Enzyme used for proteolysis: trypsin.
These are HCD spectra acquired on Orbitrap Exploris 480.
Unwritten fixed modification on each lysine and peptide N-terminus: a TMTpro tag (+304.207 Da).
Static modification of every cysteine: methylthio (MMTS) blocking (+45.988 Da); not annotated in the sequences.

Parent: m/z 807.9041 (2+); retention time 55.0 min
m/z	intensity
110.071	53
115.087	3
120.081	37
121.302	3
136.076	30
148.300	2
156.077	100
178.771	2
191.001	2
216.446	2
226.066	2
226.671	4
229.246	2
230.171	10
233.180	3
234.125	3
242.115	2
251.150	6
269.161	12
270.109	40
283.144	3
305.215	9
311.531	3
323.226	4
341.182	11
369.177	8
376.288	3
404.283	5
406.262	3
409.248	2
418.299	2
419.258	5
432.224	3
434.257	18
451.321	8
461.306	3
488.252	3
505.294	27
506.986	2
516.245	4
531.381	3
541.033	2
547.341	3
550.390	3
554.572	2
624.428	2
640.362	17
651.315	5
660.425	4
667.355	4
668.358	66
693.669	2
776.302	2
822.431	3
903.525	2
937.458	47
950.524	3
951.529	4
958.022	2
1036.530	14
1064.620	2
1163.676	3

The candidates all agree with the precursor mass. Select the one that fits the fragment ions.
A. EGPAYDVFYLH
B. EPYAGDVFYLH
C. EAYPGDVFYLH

C, i.e. EAYPGDVFYLH. b and y ions with a match: 7 for A, 7 for B and 9 for C.

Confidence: 99%
Interpreted peaks:
| m/z | ion |
|---|---|
| 156.077 | y1 |
| 269.161 | y2 |
| 432.224 | y3 |
| 434.257 | b1 |
| 505.294 | b2 |
| 668.358 | b3 |
| 822.431 | b5 |
| 937.458 | b6 |
| 1036.530 | b7 |
| 251.150 | y2-H2O |
| 406.262 | a1 |
| 640.362 | a3 |
| 270.109 | int. PGD |
| 369.177 | int. PGDV |
| 516.245 | int. PGDVF |
| 110.071 | imm. H |
| 120.081 | imm. F |
| 136.076 | imm. Y |
| 305.215 | whole tag |